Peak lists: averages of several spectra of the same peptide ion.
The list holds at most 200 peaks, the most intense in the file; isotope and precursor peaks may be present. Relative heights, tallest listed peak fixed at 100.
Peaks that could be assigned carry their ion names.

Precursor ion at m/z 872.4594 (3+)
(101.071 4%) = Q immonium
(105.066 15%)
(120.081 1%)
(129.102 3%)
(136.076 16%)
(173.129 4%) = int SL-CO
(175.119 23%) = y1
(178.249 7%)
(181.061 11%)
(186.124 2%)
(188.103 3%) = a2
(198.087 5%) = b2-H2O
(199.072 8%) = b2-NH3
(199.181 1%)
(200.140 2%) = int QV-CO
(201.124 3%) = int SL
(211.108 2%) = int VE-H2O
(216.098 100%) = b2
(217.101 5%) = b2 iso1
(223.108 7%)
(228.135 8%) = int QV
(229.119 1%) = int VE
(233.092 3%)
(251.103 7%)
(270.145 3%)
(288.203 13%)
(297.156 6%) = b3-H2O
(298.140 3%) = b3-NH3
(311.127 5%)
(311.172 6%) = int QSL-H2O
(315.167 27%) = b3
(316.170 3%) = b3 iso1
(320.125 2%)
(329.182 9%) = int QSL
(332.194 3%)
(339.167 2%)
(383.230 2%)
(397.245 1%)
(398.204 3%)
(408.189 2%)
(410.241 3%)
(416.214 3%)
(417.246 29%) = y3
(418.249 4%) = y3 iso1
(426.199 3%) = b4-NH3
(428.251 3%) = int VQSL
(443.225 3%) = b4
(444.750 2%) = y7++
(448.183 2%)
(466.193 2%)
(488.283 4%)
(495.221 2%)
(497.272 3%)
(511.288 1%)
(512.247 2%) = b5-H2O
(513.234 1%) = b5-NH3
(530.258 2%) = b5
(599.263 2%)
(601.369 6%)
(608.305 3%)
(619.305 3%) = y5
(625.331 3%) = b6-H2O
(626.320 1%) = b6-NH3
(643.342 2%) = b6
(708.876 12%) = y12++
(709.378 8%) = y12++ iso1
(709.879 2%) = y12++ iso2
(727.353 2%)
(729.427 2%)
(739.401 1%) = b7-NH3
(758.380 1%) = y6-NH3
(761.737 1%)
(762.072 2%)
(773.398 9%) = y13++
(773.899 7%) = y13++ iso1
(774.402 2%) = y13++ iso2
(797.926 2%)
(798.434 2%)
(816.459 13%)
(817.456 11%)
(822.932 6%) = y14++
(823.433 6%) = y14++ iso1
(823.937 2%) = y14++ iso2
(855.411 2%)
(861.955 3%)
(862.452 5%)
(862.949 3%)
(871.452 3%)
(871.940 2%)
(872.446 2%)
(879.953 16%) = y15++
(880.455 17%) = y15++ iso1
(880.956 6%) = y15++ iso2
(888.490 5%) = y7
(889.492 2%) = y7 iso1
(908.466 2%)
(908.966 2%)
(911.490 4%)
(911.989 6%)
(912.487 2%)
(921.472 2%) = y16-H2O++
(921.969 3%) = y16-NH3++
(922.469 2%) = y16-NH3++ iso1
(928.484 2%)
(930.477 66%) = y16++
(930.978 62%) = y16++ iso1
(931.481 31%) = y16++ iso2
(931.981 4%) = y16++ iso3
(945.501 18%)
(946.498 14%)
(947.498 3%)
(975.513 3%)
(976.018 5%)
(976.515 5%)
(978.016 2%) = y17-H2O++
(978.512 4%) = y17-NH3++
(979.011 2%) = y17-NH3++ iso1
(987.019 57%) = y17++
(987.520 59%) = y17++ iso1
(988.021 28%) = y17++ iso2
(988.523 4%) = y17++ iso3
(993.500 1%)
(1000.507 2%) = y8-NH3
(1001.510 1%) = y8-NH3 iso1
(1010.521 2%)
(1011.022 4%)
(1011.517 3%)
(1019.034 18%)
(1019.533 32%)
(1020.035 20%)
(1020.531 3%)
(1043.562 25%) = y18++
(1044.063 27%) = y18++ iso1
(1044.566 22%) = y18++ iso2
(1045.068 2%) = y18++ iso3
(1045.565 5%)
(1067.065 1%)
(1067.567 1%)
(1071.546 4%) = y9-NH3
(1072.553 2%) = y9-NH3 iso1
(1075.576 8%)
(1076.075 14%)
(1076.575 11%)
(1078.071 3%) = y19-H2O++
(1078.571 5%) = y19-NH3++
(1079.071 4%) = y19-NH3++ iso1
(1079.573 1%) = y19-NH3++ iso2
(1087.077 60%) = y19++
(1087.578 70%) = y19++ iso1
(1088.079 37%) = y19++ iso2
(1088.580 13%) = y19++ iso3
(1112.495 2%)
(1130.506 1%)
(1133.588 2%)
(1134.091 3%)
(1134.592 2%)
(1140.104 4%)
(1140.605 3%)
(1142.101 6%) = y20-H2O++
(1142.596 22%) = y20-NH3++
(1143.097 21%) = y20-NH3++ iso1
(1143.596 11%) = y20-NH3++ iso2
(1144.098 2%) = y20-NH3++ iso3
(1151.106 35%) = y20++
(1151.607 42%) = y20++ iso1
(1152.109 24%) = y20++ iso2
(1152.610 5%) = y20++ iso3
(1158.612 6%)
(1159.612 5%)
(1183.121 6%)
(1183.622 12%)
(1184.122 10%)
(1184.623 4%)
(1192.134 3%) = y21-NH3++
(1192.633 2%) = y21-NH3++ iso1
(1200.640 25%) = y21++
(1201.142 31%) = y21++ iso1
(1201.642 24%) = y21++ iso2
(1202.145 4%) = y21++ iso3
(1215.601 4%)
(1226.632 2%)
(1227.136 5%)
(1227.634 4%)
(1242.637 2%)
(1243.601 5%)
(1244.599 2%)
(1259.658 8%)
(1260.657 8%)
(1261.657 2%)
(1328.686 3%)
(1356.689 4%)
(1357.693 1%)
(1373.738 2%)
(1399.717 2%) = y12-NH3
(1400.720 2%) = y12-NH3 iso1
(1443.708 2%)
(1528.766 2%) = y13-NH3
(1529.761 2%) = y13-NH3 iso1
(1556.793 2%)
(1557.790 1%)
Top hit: SQVQSLITNVESQLAEIRSDLER, probability 99%
Modifications: none; Elemental formula: C109H187N33O41; Calculated monoisotopic mass: 2614.3562 Da; Intensity explained: 71%

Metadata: The sample analysed here came from Homo sapiens. These are HCD spectra.